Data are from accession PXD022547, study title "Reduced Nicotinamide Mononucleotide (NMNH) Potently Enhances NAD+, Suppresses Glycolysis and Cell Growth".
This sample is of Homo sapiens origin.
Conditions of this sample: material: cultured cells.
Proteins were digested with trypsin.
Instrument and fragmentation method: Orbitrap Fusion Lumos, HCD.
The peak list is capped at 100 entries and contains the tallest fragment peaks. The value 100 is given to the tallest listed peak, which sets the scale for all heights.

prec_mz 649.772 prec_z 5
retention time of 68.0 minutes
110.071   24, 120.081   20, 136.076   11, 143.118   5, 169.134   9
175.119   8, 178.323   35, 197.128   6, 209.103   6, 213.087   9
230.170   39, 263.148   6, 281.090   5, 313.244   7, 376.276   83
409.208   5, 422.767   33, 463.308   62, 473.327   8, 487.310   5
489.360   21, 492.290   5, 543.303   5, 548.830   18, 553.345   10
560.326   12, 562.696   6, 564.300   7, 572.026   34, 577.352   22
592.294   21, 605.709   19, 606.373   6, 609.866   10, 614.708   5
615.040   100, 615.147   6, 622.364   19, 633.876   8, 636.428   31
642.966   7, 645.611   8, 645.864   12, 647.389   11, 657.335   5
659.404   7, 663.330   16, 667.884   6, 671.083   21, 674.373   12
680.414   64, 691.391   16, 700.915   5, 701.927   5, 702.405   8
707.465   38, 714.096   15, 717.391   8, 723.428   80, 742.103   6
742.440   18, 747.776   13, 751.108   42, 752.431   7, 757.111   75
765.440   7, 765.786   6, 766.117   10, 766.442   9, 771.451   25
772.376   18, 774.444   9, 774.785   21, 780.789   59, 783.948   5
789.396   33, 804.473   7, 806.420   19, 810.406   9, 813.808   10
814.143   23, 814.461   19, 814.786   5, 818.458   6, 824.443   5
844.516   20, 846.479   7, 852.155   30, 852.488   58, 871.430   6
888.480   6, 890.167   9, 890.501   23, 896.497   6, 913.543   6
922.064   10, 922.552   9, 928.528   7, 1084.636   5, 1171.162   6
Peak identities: 376.276 -> y1 | 463.308 -> y2 | 577.352 -> y3 | 691.391 -> y4 | 806.420 -> y5 | 492.290 -> b7++ | 548.830 -> b8++ | 622.364 -> b9++ | 572.026 -> b11+++ | 922.064 -> b12++ | 615.040 -> b12+++ | 647.389 -> b13+++ | 680.414 -> b14+++ | 1084.636 -> b15++ | 723.428 -> b15+++ | 757.111 -> b16+++ | 780.789 -> b17+++ | 813.808 -> b18+++ | 852.155 -> b19+++ | 890.167 -> b20+++ | 560.326 -> y3-NH3 | 674.373 -> y4-NH3 | 789.396 -> y5-NH3 | 913.543 -> b12-NH3++ | 169.134 -> internal PV-CO | 197.128 -> internal PV | 487.310 -> internal K[TMT6plex]E | 120.081 -> immonium F | 230.170 -> cleaved tag | 814.143 -> b18+++ isotope | 852.488 -> b19+++ isotope | 890.501 -> b20+++ isotope
Candidate sequences:
* [TMT6plex]-ILRPGGC[Carbamidomethyl]LFLK[TMT6plex]EPVETAVDNNSK[TMT6plex]	near certain, 99%
Elemental formula: C136[13C]12H245N34[15N]3O41S
Backbone bonds with an ion: 15 of 22
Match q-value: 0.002
From protein: Anamorsin (CIAPIN1, Q6FI81)
Organism: Homo sapiens
Measured neutral mass: 3243.824 Da